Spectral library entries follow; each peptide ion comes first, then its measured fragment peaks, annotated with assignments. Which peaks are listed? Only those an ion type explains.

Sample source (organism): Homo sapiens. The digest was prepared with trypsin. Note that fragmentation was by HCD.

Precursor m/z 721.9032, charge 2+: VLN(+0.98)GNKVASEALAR
159.076 ... 89 [int(AS)]
175.118 ... 424 [y1]
185.164 ... 463 [a2]
213.160 ... 172 [b2]
287.099 ... 131 [int(N(+0.98)GN)]
399.233 ... 94 [b8++]
415.193 ... 108 [int(N(+0.98)GNK)]
430.277 ... 152 [y4]
558.310 ... 302 [y11++]
607.314 ... 177 [y12-NH3++]
615.823 ... 988 [y12++]
646.348 ... 232 [y6]
672.362 ... 613 [y13++]
712.889 ... 143 [p-H2O++]
713.390 ... 182 [p-NH3++]
717.385 ... 1000 [y7]
726.411 ... 94 [b7]
816.455 ... 678 [y8]
944.543 ... 136 [y9]
1058.593 ... 90 [y10]
1230.635 ... 483 [y12]
Estimated confidence: 0.99

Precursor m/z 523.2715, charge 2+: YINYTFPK
120.081 ... 74 [immonium F]
129.102 ... 134 [y1-H2O]
130.086 ... 33 [y1-NH3]
136.076 ... 1000 [immonium Y]
147.112 ... 76 [y1]
226.154 ... 78 [y2-H2O]
228.133 ... 20 [int(IN)]
244.165 ... 377 [y2]
249.159 ... 678 [a2]
250.119 ... 38 [int(NY-CO)]
277.155 ... 64 [b2]
278.114 ... 114 [int(NY)]
361.150 ... 161 [int(NYT-H2O)]
379.160 ... 53 [int(NYT)]
391.193 ... 14 [b3]
391.235 ... 100 [y3]
492.282 ... 55 [y4]
655.345 ... 57 [y5]
752.362 ... 52 [y6-NH3]
769.386 ... 288 [y6]
882.469 ... 58 [y7]
Estimated confidence: 0.99

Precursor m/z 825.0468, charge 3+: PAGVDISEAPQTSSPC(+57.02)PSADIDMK
129.103 ... 161 [y1-H2O]
130.087 ... 130 [y1-NH3]
133.044 ... 75 [immonium C(cam)]
147.113 ... 221 [y1]
169.098 ... 155 [b2]
226.119 ... 618 [b3]
230.095 ... 243 [int(PC(+57.02)-CO)]
258.091 ... 446 [int(PC(+57.02))]
278.155 ... 292 [y2]
297.193 ... 80 [a4]
309.157 ... 184 [int(PQT-H2O)]
325.188 ... 180 [b4]
327.167 ... 193 [int(PQT)]
371.156 ... 66 [int(PSAD)]
422.204 ... 136 [b5-H2O]
440.216 ... 359 [b5]
506.265 ... 62 [y4]
553.299 ... 218 [b6]
599.270 ... 191 [int(PSADID)]
751.366 ... 70 [b8-H2O]
769.372 ... 156 [b8]
822.396 ... 76 [b9-H2O]
840.413 ... 709 [b9]
876.412 ... 943 [y8]
1036.443 ... 83 [y9]
1133.500 ... 1000 [y10]
1220.541 ... 163 [y11]
Estimated confidence: 0.99